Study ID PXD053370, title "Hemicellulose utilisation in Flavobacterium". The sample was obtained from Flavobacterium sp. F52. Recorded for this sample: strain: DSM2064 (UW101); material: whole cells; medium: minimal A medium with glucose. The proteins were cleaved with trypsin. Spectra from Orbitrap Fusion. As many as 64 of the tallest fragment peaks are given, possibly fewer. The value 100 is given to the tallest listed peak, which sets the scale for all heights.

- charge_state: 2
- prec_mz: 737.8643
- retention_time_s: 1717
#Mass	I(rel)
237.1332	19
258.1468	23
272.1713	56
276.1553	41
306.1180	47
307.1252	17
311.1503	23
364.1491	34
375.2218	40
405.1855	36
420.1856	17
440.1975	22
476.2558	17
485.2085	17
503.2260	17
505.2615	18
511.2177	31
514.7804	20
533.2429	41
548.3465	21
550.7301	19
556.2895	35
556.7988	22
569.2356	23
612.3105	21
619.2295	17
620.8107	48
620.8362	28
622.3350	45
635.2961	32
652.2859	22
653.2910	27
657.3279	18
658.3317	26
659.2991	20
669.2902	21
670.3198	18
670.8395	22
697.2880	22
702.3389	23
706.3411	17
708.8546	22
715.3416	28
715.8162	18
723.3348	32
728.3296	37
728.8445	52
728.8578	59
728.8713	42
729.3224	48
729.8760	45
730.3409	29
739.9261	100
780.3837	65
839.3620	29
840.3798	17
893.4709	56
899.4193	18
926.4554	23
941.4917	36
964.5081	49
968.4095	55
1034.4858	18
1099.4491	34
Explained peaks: 652.2859 [y(5)] | 780.3837 [y(6)] | 893.4709 [y(7)] | 964.5081 [y(8)] | 556.2895 [y(9)²⁺] | 620.8107 [y(10)²⁺] | 702.3389 [y(11)²⁺] | 364.1491 [b(3)] | 511.2177 [b(4)] | 612.3105 [y(10)-NH3²⁺] | 728.8578 [precursor-H2O²⁺]
What it could be:
1) AYEFALKDENFK (0.99)
Modified residues: none; Formula: C69H99N15O21; Calculated mass: 1473.7140 Da; Error: +0.0 ppm; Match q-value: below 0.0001; Measured neutral mass: 1473.714 Da